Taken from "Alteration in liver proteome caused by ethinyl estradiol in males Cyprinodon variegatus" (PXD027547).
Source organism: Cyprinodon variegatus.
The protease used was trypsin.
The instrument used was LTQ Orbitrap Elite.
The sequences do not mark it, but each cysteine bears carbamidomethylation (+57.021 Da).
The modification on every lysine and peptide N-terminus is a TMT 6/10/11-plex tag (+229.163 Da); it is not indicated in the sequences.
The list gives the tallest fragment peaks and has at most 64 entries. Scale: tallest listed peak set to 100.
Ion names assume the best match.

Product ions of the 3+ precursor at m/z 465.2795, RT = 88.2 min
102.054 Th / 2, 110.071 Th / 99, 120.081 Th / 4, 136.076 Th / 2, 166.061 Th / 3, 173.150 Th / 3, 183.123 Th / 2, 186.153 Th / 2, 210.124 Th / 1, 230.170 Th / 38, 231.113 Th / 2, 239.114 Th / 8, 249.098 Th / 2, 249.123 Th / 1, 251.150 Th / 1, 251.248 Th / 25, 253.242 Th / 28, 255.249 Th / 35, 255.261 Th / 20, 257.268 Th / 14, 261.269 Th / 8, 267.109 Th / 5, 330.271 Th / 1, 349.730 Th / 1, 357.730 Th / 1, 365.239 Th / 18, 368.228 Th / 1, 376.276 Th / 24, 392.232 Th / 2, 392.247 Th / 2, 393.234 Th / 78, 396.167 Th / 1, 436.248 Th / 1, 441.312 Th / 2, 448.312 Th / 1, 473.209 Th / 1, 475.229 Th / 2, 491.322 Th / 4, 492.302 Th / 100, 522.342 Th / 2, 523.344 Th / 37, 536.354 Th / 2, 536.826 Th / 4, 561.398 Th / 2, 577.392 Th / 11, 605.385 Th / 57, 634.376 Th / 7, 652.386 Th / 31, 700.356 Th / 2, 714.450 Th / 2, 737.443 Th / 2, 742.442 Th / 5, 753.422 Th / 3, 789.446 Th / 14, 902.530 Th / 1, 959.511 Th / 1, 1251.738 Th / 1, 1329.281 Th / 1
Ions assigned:
102.054  imm(E)
110.071  imm(H)
120.081  imm(F)
136.076  imm(Y)
230.170  tag ion
239.114  internal HE-CO
249.098  internal HE-H2O
251.150  internal IH
267.109  internal HE
365.239  a1
376.276  y1
393.234  b1
436.248  b5++
492.302  b2
523.344  y2
577.392  a3
605.385  b3
634.376  y3-H2O
652.386  y3
714.450  a4
742.442  b4
789.446  y4
902.530  y5
Likeliest peptide: YVIHEFK
Estimated confidence: 0.99
Not ruled out: none close
Chemical formula: C62[13C]8H106N12[15N]2O15
Bonds covered: 6 of 6
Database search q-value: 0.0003
Stretches of unproven order: none